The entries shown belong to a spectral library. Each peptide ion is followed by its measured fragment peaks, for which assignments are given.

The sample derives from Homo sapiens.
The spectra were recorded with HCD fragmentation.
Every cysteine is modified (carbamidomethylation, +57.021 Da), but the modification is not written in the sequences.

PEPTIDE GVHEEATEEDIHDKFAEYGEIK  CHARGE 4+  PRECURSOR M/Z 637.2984
101.071 7
102.055 26 immonium E
110.072 45 immonium H
120.081 36 immonium F
129.102 100 a2
130.086 20 y1-17
136.076 50 immonium Y
147.113 40 y1
148.060 7
155.081 6
159.113 9
173.128 40
175.119 17
186.124 23
187.108 8
187.144 7
197.128 7
199.180 6
201.123 17
204.134 31
215.139 10
230.077 17
231.097 6 internal TE
249.160 20
260.197 24 y2
276.145 8 b3-18
277.154 13
294.155 14 b3
299.206 8
317.218 9
359.121 8
423.199 9 b4
446.268 9 y4
483.917 7 y12^3
522.806 6
552.237 7 b5
574.948 8
598.525 11
609.328 12 y5
619.269 6
620.297 8
623.280 12 b6
628.343 12
628.832 12
639.344 13
668.831 12 y11^2
701.329 14
701.826 24
706.315 6 b7-18
737.409 10
738.377 9 y6
765.871 6
783.376 6
797.866 6
798.366 7
801.877 7
809.390 6 y7
811.438 13
847.412 9 y14^2
862.410 8
897.425 7
956.468 9 y8
974.498 9
996.493 7
Confidence: 99%

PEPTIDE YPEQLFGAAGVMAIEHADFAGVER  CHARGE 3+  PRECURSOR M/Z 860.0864
101.072 24 immonium Q
102.056 24 immonium E
104.054 47 immonium M
110.072 50 immonium H
120.081 77 immonium F
129.103 36
136.076 94 immonium Y
147.113 30
159.092 16
175.120 52 y1
183.150 16
197.129 17
199.108 16 internal PE-28
201.124 15
227.103 45 internal PE
228.135 15 internal AGV
233.129 40 a2
240.099 17 internal EQ-18
242.151 17 internal QL
243.135 15 internal IE
258.109 32 internal EQ
261.124 37 b2
286.140 14 internal GVE
304.162 15 y2
355.162 88 internal PEQ
390.167 31 b3
460.255 19 y4
468.247 31 internal PEQL
501.244 56 y9^2
518.224 33 b4
531.290 16 y5
565.768 15 y10^2
567.288 17
603.316 27 a5
631.309 28 b5
649.368 18
657.828 20 y12^2
678.359 49 y6
723.348 29 y13^2
730.375 23
752.321 18
793.385 40 y7
801.392 33 y15^2
805.732 20 y23^3
806.067 33 y23^3 13C
812.436 21
836.911 34 y16^2
864.422 74 y8
872.435 15 y17^2
900.942 70 y18^2
943.473 18
950.962 25
951.461 32
974.476 100 y19^2
1001.483 76 y9
1031.018 28 y20^2
1034.497 26 b10
1086.541 18 y21-17^2
1130.526 73 y10
1133.566 26 b11
1160.069 22
1243.610 33 y11
1314.646 34 y12
1445.689 32 y13
Confidence: 99%